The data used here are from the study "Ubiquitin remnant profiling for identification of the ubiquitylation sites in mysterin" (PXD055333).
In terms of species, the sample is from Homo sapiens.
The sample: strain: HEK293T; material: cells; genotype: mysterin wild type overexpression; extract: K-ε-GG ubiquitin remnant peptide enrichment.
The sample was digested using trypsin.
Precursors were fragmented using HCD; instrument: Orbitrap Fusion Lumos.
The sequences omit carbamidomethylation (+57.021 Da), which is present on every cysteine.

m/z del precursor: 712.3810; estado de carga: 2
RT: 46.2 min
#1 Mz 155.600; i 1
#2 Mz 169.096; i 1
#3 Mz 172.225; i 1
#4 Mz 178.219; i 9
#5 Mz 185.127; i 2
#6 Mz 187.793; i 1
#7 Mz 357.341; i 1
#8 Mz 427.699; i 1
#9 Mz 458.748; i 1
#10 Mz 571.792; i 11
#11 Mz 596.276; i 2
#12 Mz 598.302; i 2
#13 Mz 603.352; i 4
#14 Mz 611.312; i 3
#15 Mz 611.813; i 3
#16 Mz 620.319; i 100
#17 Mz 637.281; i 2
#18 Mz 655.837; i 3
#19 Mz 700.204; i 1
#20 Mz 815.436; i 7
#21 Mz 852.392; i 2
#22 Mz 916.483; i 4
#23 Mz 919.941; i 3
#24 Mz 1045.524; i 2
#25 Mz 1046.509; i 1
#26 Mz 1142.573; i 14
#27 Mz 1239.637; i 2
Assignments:
603.352 y(4)+
815.436 y(6)+ +PD
916.483 y(7)+ +T
458.748 y(7)++
1045.524 y(8)+ +E
1142.573 y(9)+ +P
571.792 y(9)++
1239.637 y(10)+ +P
620.319 y(10)++
655.837 y(11)++ +A
185.127 b(2)+ +IA
611.312 y(10)-H2O++
169.096 AP internal
637.281 PPETPD internal
611.813 y(10)-H2O++ isotope
Candidates:
1) IAPPETPDSK[GG]VR [99%]
Mods: a diglycine remnant of ubiquitin on K10
Elemental formula: C61H102N18O21
Calculated monoisotopic mass: 1422.7467 Da
Cleavages seen: 7 of 11
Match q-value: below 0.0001
Protein: Insulin-like growth factor 2 mRNA-binding protein 1 (IGF2BP1, Q9NZI8)
Residues: 441-452
Precursor neutral mass: 1422.747 Da
Order not shown by the fragments: P7-D8, S9-R12